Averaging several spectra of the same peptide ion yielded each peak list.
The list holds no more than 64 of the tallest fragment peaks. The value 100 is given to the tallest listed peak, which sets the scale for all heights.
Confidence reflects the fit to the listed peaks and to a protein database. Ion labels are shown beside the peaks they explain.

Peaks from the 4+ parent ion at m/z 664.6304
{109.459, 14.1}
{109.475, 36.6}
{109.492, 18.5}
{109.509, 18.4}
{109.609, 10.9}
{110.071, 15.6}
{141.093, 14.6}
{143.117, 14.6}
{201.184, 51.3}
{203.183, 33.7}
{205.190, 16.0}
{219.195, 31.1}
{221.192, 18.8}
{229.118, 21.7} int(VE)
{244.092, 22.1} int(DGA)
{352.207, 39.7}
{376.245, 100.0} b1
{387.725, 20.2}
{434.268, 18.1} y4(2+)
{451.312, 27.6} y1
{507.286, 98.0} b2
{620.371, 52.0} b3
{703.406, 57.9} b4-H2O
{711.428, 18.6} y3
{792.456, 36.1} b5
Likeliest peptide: [+304.2054]-AMLTAVDGAVELVVDRPYK[+304.2054] (highly likely)
Modified residues: an iTRAQ 8-plex tag on the N-terminus and an iTRAQ 8-plex tag on K19
Elemental formula: C105[13C]14H199N29[15N]2O34S
Calculated monoisotopic mass: 2654.4927 Da
Stretches of unproven order: T4-A5, V6-D15, P17-Y18

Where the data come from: The origin of the sample is Arabidopsis thaliana. Spectra were acquired by HCD fragmentation.